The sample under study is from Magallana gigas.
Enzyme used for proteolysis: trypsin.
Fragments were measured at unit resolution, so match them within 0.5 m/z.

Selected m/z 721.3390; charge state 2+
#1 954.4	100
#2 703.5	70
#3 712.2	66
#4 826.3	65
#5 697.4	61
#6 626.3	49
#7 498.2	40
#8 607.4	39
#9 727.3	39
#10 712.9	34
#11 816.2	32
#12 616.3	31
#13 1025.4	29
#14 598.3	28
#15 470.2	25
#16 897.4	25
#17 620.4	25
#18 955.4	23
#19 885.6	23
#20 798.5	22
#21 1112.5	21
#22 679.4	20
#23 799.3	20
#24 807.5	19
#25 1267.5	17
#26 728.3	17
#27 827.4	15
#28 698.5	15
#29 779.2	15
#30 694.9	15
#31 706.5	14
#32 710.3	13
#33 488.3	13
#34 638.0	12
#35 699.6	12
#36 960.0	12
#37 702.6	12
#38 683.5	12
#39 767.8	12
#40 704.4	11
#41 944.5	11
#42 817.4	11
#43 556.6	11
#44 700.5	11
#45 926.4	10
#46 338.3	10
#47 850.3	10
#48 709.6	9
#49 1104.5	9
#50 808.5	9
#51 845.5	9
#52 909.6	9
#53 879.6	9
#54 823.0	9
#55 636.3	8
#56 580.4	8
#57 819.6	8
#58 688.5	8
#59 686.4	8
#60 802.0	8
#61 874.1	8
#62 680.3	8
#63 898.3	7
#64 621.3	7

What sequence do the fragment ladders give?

The precursor is at m/z 721.3390, its charge is 2+, and its neutral mass is 1440.663 Da.

y series from the C-terminal end, starting value H2O + H+ (19.018):
y2 338.3: +319.3 = a gap that could be R + Y
y3 498.2: +159.9 = C(+57.02)
y4 626.3: +128.1 = K/Q
y5 727.3: +101.0 = T
y6 826.3: +99.0 = V
y7 897.4: +71.1 = A
y8 954.4: +57.0 = G
y9 1025.4: +71.0 = A
y10 1112.5: +87.1 = S
Remaining mass between the last y ion and MH+: 329.2 = a gap, not read here

Here is the b series, read from the N-terminus and starting from a proton (1.007):
b(n) 488.3: +487.3 = a gap, not read here
b(n) 616.3: +128.0 = a gap that could be K/Q, or A + G
b(n) 816.2: +199.9 = a gap that could be A + E, or L/I + S, or T + V
b(n) 944.5: +128.3 = K/Q
b(n) 1104.5: +160.0 = C(+57.02)
b(n) 1267.5: +163.0 = Y
Gap between the last b ion and the whole peptide (MH+, less water): 156.2 = R

From these steps alone: [329.2 Da]SAGAVT(K/Q)C[Carbamidomethyl]YR.

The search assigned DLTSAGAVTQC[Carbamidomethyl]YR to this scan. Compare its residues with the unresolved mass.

The gap of 329.2 is DLT, calculated 329.159.
Whole peptide: calculated 1440.667 Da, measured 1440.663.

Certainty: 99%
Interpreted peaks:
  338.3 y2
  470.2 b5-H2O
  488.3 b5
  498.2 y3
  598.3 b7-H2O or y11-H2O^2
  607.4 y11^2
  616.3 b7
  626.3 y4
  697.4 b8-H2O
  698.5 b8-H2O+i
  710.3 y5-NH3
  712.2 prec-H2O^2
  727.3 y5
  728.3 y5+i
  816.2 b9
  817.4 b9+i
  826.3 y6
  827.4 y6+i
  897.4 y7
  898.3 y7+i
  926.4 b10-H2O
  944.5 b10
  954.4 y8
  955.4 y8+i
  1025.4 y9
  1104.5 b11
  1112.5 y10
  1267.5 b12